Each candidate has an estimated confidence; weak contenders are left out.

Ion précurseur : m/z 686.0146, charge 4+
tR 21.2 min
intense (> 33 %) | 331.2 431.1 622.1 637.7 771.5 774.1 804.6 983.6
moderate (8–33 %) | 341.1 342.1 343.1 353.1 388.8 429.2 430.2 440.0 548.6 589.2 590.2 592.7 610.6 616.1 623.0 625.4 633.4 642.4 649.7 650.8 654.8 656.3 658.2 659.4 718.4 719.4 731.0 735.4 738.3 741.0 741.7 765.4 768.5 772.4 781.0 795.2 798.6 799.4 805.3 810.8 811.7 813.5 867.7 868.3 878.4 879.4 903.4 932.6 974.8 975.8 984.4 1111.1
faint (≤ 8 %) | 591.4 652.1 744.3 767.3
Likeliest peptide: RC[Carbamidomethyl]GGNC[Carbamidomethyl]AC[Carbamidomethyl]C[Carbamidomethyl]LHNC[Carbamidomethyl]NEC[Carbamidomethyl]QC[Carbamidomethyl]VPSK [99%]
Chemical formula: C101H165N39O37S7; Backbone bonds with an ion: 12 of 21; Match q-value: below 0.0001; Protein: Platelet-derived growth factor C (PDGFC, Q9NRA1); Position in protein: 279-300; Taxon: Homo sapiens; Neutral mass: 2740.029 Da
Matched peaks: 331.2 -> y3, 353.1 -> b6^2, 388.8 -> b7^2, 430.2 -> y4, 431.1 -> b4, 590.2 -> y5, 622.1 -> b15^3, 718.4 -> y6, 719.4 -> y6+i, 731.0 -> b12^2, 771.5 -> b18^3, 804.6 -> b19^3, 810.8 -> b13^2, 867.7 -> b14^2, 878.4 -> y7, 879.4 -> y7+i, 903.4 -> y14^2, 983.6 -> y15^2

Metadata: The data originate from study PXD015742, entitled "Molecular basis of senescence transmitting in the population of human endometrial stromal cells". Species: Homo sapiens. Sample conditions: strain: endometrial stromal cells from menstrual blood; material: conditioned medium (secretome); treatment: sublethal H2O2 oxidative stress (senescent); time: 7 days after oxidative stress; medium: serum-free DMEM/F12, 16 h conditioning. Enzymatic digestion was performed using trypsin. The data come from LTQ Orbitrap Velos. Fragments were measured at unit resolution, so match them within 0.5 m/z.